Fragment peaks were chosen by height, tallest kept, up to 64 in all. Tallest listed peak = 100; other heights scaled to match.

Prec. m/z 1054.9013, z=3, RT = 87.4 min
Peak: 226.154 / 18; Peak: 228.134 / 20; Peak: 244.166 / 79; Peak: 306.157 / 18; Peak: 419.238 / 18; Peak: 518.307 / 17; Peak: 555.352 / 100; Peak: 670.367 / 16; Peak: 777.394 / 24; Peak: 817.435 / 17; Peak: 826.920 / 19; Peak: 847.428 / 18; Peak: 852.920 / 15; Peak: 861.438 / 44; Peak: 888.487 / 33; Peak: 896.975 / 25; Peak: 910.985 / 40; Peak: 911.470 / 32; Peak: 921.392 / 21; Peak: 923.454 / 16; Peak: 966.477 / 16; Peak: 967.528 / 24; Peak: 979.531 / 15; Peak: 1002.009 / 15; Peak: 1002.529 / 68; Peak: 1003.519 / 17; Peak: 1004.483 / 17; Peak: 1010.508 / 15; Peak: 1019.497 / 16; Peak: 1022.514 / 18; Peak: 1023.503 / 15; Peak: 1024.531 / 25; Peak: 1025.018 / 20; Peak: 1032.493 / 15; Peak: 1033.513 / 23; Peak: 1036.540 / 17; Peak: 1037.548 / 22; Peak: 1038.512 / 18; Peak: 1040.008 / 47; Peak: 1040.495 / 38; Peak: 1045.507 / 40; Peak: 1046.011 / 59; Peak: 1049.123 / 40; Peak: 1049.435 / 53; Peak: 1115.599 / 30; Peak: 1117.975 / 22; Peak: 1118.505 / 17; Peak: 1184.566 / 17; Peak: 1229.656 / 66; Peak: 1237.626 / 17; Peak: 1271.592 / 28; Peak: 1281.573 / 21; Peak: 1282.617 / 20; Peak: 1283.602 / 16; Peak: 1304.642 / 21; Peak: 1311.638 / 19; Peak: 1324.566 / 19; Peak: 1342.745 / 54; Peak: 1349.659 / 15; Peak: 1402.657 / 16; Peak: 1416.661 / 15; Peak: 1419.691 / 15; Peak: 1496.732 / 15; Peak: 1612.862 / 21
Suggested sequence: APHLVGPH[Carbamidomethyl]LGLETGNGGGVINLNAFDPTLPK
How sure: about even, 50%
Alternatives: APHLVGPHLGLE[Carbamidomethyl]TGNGGGVINLNAFDPTLPK - less likely, 15%
Neutral mass: 3161.682 Da
Fragment ions (best match): y2-18 = 226.154 | int(IN) = 228.134 | y2 = 244.166 | b3 = 306.157 | b4 = 419.238 | b5 = 518.307 | y5 = 555.352 | y6 = 670.367 | y7 = 817.435 | b18-17(2+) = 852.920 | b18(2+) = 861.438 | y8 = 888.487 | b19(2+) = 910.985 | b20(2+) = 967.528 | b9 = 979.531 | y9 = 1002.529 | b21(2+) = 1024.531 | y10 = 1115.599 | y11 = 1229.656 | y24-17(2+) = 1237.626 | b26(2+) = 1304.642 | y12 = 1342.745 | y16 = 1612.862

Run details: Taxon: Homo sapiens. The sample: material: cells; extract: anti-Flag immunoprecipitation. Digestion was done with trypsin. Fragmentation: HCD; instrument: Q Exactive HF.